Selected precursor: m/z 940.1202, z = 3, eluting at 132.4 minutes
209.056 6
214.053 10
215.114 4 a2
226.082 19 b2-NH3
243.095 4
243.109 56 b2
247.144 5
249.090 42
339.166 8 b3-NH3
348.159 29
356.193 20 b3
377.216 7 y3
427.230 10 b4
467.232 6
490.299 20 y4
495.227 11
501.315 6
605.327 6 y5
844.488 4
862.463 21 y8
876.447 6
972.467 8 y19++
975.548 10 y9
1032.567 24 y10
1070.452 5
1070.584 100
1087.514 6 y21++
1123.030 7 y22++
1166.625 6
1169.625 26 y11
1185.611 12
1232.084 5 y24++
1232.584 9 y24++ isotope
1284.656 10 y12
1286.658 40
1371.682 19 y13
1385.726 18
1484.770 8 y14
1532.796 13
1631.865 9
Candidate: NQIAFATEGDDTALSDHGIGSIDITTR 0.99
Mods: none
Elemental formula: C118H188N34O46
Calculated monoisotopic mass: 2817.3417 Da
Precursor error: -1.0 ppm
Share of listed intensity explained: 48%
Protein's organism: Chlorobaculum tepidum
Residues the ladder does not order: N1-Q2, T7-E8, G9-A13, G20-I22, T25-R27
Likely also present: TM[Oxidation]VFVTDPELTEVVQR (2+), giving 249.09: b2 | 348.16: b3 | 495.23: b4 | 501.32: y4 | 844.49: y7 | 1070.58: y9 | 1185.61: y10 | 1286.66: y11 | 1385.73: y12 | 1532.80: y13 | 1631.87: y14

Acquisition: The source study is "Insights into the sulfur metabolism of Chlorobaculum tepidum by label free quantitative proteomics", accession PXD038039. Sampled organism(s): Chlorobaculum tepidum TLS. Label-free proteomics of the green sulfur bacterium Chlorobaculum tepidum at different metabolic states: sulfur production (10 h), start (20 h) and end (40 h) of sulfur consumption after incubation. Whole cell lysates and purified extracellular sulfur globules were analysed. Conditions of this sample: material: whole cell lysate; time: 20 hours post incubation. The protein sample was treated with trypsin for digestion. The fragments were produced by HCD.